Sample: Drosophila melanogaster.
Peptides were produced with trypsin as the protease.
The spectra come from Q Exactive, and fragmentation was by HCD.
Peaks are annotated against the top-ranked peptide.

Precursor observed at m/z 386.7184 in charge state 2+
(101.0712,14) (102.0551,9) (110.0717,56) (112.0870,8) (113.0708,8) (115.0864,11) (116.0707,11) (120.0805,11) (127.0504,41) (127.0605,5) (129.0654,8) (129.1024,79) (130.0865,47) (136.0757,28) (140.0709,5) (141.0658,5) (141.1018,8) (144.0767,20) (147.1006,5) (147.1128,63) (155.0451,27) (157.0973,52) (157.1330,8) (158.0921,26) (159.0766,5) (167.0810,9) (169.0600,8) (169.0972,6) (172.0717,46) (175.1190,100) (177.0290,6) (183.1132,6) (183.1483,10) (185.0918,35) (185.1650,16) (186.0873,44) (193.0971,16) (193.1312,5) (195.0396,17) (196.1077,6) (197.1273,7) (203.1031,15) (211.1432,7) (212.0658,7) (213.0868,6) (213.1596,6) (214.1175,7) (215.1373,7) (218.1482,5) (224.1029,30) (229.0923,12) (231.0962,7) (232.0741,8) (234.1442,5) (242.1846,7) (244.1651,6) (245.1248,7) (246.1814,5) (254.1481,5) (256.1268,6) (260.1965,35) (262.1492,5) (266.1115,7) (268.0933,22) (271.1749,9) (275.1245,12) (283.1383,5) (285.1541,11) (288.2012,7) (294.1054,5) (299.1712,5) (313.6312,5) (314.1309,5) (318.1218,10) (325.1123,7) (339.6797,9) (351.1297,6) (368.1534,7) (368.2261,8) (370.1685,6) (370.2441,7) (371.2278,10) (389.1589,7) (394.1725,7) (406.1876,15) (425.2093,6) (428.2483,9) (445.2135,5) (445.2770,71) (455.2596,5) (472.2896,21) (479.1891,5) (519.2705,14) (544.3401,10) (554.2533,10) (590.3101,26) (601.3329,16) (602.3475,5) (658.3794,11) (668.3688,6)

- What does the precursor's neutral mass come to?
  Subtract 1.00728 from the m/z and multiply the result by 2: 771.422 Da.

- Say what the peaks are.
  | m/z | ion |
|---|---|
| 147.1128 | y1 +K |
| 260.1965 | y2 +L |
| 445.2770 | y4 +GQ |
| 544.3401 | y5 +V |
| 658.3794 | y7 +GG |
| 172.0717 | b2 +NG |
| 229.0923 | b3 +G |
| 129.1024 | y1-H2O |
| 130.0865 | y1-NH3 |
| 242.1846 | y2-H2O |
| 370.2441 | y3-H2O |
| 371.2278 | y3-NH3 |
| 428.2483 | y4-NH3 |
| 155.0451 | b2-NH3 |
| 212.0658 | b3-NH3 |
| 368.1534 | b5-NH3 |
| 144.0767 | a2 |
| 214.1175 | int GGV |
| 285.1541 | int VGQ |
| 299.1712 | int GQL |
| 101.0712 | imm(Q) |

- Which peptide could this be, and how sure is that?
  {"NGGVGQLK": "99%"}

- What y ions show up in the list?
  y1, y2, y4, y5 and y7.

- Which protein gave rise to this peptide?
  Thioredoxin-dependent peroxide reductase, mitochondrial (Prx3, Q9VEJ0), residues 127 to 134.